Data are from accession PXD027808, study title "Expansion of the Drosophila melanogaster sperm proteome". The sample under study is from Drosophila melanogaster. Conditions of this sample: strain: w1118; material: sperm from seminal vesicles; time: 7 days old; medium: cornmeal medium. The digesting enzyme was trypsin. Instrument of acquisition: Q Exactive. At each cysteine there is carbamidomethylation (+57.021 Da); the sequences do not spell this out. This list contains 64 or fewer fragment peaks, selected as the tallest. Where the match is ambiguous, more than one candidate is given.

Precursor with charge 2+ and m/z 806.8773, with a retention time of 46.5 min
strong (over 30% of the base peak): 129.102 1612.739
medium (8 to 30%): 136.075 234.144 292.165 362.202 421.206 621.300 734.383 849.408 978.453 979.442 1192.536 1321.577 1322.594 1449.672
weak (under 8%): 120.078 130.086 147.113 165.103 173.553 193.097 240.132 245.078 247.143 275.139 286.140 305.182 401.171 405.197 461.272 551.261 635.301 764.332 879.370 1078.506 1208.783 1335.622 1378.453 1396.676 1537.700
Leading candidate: YKEDVEDICVGASK - very strong, 99%
PTMs: only the fixed ones; Molecular formula: C68H109N17O26S; Calculated monoisotopic mass: 1611.7450 Da; Precursor mass error: -3.1 ppm; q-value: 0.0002; Protein match: Male fertility factor kl3 (kl-3, A8Y5B7); Taxon: Drosophila melanogaster; Residues whose order the peaks leave open: D4-V5
Matched peaks:
| m/z | ion |
|---|---|
| 129.102 | y1-H2O+ |
| 130.086 | y1-NH3+ |
| 136.075 | imm. Y |
| 147.113 | y1+ |
| 234.144 | y2+ |
| 245.078 | internal ED |
| 275.139 | b2-NH3+ |
| 292.165 | b2+ |
| 305.182 | y3+ |
| 362.202 | y4+ |
| 421.206 | b3+ |
| 461.272 | y5+ |
| 621.300 | y6+ |
| 635.301 | b5+ |
| 734.383 | y7+ |
| 764.332 | b6+ |
| 849.408 | y8+ |
| 879.370 | b7+ |
| 978.453 | y9+ |
| 1192.536 | y11+ |
| 1321.577 | y12+ |
| 1449.672 | y13+ |
| 1612.739 | p+ |